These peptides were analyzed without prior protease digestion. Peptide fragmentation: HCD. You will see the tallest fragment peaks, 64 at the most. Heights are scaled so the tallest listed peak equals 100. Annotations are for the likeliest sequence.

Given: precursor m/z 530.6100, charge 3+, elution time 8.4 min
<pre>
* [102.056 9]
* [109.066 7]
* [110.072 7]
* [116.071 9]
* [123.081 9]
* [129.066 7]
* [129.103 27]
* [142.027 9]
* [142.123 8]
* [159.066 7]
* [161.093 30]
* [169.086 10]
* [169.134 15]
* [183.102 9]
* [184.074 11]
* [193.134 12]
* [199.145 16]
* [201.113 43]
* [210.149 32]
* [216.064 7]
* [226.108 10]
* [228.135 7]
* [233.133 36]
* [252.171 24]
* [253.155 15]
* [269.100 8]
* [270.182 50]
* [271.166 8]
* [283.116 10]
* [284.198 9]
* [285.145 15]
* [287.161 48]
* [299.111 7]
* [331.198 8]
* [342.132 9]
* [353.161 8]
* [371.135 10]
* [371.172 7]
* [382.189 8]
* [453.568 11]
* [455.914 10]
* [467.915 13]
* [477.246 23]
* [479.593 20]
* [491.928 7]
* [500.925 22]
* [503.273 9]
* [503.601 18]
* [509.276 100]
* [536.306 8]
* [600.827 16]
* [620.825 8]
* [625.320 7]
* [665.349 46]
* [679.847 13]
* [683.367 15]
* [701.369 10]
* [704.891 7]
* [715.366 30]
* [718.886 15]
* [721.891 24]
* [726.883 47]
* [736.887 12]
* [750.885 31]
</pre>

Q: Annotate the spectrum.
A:
ion	m/z
y2 +AA	161.093
y10++	536.306
y11++ +E	600.827
y12++ +E	665.349
y13++ +L	721.891
b11++	679.847
b12++ +A	715.366
b13++ +A	750.885
a2	233.133
precursor-CH4SO+++	509.276
immonium E	102.056

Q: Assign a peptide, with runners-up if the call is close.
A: M[Oxidation]LEERKAARQEAAA
Confidence: secure

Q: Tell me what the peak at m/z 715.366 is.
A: The m/z 715.366 peak is b12++, meaning the first 12 residues (MLEERKAARQEA), charge 2+.